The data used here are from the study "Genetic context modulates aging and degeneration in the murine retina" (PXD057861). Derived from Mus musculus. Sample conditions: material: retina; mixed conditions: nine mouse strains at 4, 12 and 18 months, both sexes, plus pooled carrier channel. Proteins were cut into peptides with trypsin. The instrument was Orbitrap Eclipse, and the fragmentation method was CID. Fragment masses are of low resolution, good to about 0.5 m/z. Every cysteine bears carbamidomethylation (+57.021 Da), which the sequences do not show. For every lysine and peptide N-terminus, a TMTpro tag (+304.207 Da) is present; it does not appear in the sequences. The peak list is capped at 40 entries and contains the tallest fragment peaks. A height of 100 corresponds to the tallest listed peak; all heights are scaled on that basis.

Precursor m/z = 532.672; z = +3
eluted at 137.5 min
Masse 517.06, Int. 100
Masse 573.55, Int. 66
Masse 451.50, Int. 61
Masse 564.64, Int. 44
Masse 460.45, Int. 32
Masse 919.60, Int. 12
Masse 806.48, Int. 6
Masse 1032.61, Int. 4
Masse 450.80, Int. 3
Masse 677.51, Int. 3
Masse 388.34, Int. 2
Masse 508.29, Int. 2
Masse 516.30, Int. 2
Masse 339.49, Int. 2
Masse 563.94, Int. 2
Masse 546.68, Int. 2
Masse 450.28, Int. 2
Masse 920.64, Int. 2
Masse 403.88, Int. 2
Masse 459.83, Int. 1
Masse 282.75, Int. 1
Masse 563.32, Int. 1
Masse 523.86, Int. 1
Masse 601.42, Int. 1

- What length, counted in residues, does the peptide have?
  It has 8 residues.

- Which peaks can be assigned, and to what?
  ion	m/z
b6²⁺	517.06
b7²⁺	573.55
y1 or b5-H2O²⁺	451.50
y2 or b7-H2O²⁺	564.64
b5²⁺	460.45
b5	919.60
b4	806.48
b6	1032.61
y3	677.51
b5 13C	920.64

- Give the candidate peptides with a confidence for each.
  SIWDLLLK
Confidence in the match: 90%

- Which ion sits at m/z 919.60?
  At m/z 919.60 the ion is b5, which denotes the first 5 residues (SIWDL), charge 1+.

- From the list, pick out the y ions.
  y3.

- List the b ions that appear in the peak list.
  b4, b5, b6 and b7.